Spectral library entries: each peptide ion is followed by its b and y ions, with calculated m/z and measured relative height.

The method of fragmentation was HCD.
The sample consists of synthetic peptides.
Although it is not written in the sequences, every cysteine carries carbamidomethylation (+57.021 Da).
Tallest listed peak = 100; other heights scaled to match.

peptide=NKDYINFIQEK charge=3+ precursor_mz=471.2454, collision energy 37
pk 147.113 39 "y1+"
pk 243.145 37 "b2+"
pk 259.153 7 "y4++"
pk 276.155 39 "y2+"
pk 332.687 2 "y5++"
pk 358.172 62 "b3+"
pk 404.214 50 "y3+"
pk 517.298 62 "y4+"
pk 521.235 100 "b4+"
pk 634.320 17 "b5+"
pk 664.366 33 "y5+"
pk 748.362 7 "b6+"
pk 778.409 22 "y6+"
pk 895.431 2 "b7+"

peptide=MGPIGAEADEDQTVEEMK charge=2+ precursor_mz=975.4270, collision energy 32
pk 147.113 8 "y1+"
pk 189.069 6 "b2+"
pk 278.153 20 "y2+"
pk 286.122 60 "b3+"
pk 399.206 6 "b4+"
pk 407.196 11 "y3+"
pk 456.228 6 "b5+"
pk 527.265 10 "b6+"
pk 536.238 34 "y4+"
pk 635.307 18 "y5+"
pk 656.307 7 "b7+"
pk 727.344 4 "b8+"
pk 736.355 20 "y6+"
pk 776.328 1 "y14++"
pk 832.870 3 "y15++"
pk 864.413 21 "y7+"
pk 881.396 28 "y16++"
pk 909.907 8 "y17++"
pk 979.440 14 "y8+"
pk 1086.441 2 "b11+"
pk 1108.483 22 "y9+"
pk 1214.499 2 "b12+"
pk 1223.510 33 "y10+"
pk 1294.547 53 "y11+"
pk 1315.547 2 "b13+"
pk 1423.589 42 "y12+"
pk 1494.626 30 "y13+"
pk 1551.648 100 "y14+"
pk 1664.732 9 "y15+"

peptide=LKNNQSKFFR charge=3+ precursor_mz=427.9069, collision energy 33
pk 175.119 61 "y1+"
pk 242.186 5 "b2+"
pk 322.187 28 "y2+"
pk 356.229 3 "b3+"
pk 406.724 4 "y6++"
pk 463.746 17 "y7++"
pk 469.256 100 "y3+"
pk 520.767 56 "y8++"
pk 584.815 67 "y9++"
pk 597.351 31 "y4+"
pk 684.383 75 "y5+"
pk 812.441 32 "y6+"
pk 813.458 15 "b7+"
pk 926.484 30 "y7+"
pk 1040.527 23 "y8+"

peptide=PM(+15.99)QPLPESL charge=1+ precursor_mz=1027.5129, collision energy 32
pk 219.134 2 "y2+"
pk 245.095 41 "b2+"
pk 348.177 1 "y3+"
pk 373.154 100 "b3+"
pk 445.229 84 "y4+"
pk 470.207 17 "b4+"
pk 558.313 6 "y5+"
pk 583.291 57 "b5+"
pk 655.366 39 "y6+"
pk 680.344 2 "b6+"
pk 783.425 7 "y7+"
pk 809.386 7 "b7+"
pk 896.418 3 "b8+"

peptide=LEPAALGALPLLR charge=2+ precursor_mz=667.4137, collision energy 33
pk 175.119 4 "y1+"
pk 243.134 13 "b2+"
pk 340.187 2 "b3+"
pk 411.224 2 "b4+"
pk 482.261 8 "b5+"
pk 498.340 26 "y4+"
pk 546.350 36 "y11++"
pk 595.345 4 "b6+"
pk 611.424 15 "y5+"
pk 682.461 16 "y6+"
pk 723.404 1 "b8+"
pk 739.482 100 "y7+"
pk 852.567 40 "y8+"
pk 923.604 39 "y9+"
pk 994.641 16 "y10+"
pk 1091.693 26 "y11+"

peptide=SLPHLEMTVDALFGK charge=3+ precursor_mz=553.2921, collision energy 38
pk 147.113 23 "y1+"
pk 201.123 28 "b2+"
pk 204.134 74 "y2+"
pk 351.203 100 "y3+"
pk 435.235 17 "b4+"
pk 464.287 30 "y4+"
pk 535.324 35 "y5+"
pk 548.319 13 "b5+"
pk 650.351 72 "y6+"
pk 677.362 27 "b6+"
pk 680.850 6 "y12++"
pk 749.419 17 "y7+"
pk 808.402 12 "b7+"
pk 850.467 8 "y8+"
pk 909.450 6 "b8+"
pk 981.507 7 "y9+"
pk 1110.550 7 "y10+"
pk 1223.634 8 "y11+"

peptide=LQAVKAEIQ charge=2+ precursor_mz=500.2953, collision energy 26
pk 147.076 31 "y1+"
pk 242.150 52 "b2+"
pk 260.160 8 "y2+"
pk 313.187 13 "b3+"
pk 412.255 4 "b4+"
pk 427.261 2 "b8++"
pk 443.753 6 "y8++"
pk 460.240 2 "y4+"
pk 588.335 11 "y5+"
pk 611.388 1 "b6+"
pk 687.404 17 "y6+"
pk 740.430 16 "b7+"
pk 758.441 100 "y7+"
pk 853.514 18 "b8+"
pk 886.499 5 "y8+"

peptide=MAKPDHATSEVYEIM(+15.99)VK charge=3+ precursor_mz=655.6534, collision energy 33
pk 147.113 24 "y1+"
pk 203.085 36 "b2+"
pk 246.181 26 "y2+"
pk 340.663 44 "b6++"
pk 376.181 23 "b7++"
pk 393.217 41 "y3+"
pk 399.707 6 "y6++"
pk 426.705 19 "b8++"
pk 470.221 14 "b9++"
pk 506.301 46 "y4+"
pk 534.743 50 "b10++"
pk 543.260 5 "b5+"
pk 584.277 27 "b11++"
pk 635.343 49 "y5+"
pk 680.318 20 "b6+"
pk 711.850 11 "y12++"
pk 730.330 19 "b13++"
pk 751.356 13 "b7+"
pk 786.872 4 "b14++"
pk 798.407 100 "y6+"
pk 817.890 33 "y14++"
pk 852.403 11 "b8+"
pk 881.938 14 "y15++"
pk 897.475 33 "y7+"
pk 917.456 15 "y16++"
pk 939.435 4 "b9+"
pk 1026.518 13 "y8+"
pk 1068.478 25 "b10+"
pk 1113.550 19 "y9+"
pk 1167.546 16 "b11+"
pk 1214.597 23 "y10+"
pk 1285.634 4 "y11+"
pk 1330.610 3 "b12+"

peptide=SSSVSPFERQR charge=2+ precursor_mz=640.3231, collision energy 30
pk 175.071 17 "b2+"
pk 175.119 100 "y1+"
pk 262.103 17 "b3+"
pk 303.178 42 "y2+"
pk 416.725 57 "y6++"
pk 448.204 15 "b5+"
pk 459.279 55 "y3+"
pk 460.241 18 "y7++"
pk 509.775 13 "y8++"
pk 553.291 45 "y9++"
pk 596.807 17 "y10++"
pk 832.442 53 "y6+"
pk 919.474 20 "y7+"
pk 977.469 17 "b9+"
pk 1105.527 43 "b10+"